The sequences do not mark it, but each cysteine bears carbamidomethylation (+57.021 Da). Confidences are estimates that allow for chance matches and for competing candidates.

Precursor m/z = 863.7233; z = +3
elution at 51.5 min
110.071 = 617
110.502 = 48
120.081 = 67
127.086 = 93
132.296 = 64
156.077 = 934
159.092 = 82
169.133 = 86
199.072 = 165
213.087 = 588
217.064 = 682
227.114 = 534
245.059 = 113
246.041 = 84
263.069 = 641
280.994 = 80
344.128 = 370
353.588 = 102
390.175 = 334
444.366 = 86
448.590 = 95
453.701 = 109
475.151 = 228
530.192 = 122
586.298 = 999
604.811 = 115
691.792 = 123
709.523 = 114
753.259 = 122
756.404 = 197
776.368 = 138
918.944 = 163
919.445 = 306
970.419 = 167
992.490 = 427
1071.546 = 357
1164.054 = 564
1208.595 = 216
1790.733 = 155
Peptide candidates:
1. M[+15.9949]DPDMFNGSIAWHSEVGLPVYAH [99%]
PTMs: oxidation on M1
Taxon: Homo sapiens
Precursor neutral mass: 2588.148 Da
Residues whose order the peaks leave open: M1-D2, P3-D4, N7-W12, S14-V16, G17-L18, P19-V20
Identified fragments: 586.30 [y5], 156.08 [y1], 263.07 [b2], 110.07 [imm H], 213.09 [int DP], 1164.05 [y21(2+)], 227.11 [y2], 992.49 [y18(2+)], 344.13 [int PDM], 1071.55 [y10], 390.18 [y3], 919.45 [y17(2+)+i], 475.15 [b4], 1208.60 [y11], 756.40 [y7], 199.07 [b2-64], 918.94 [y17(2+)], 776.37 [y21(3+)], 753.26 [b6], 604.81 [y11(2+)], 245.06 [b2-18], 159.09 [imm W], 120.08 [imm F]

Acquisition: Organism of origin: Homo sapiens. Fragmentation: HCD.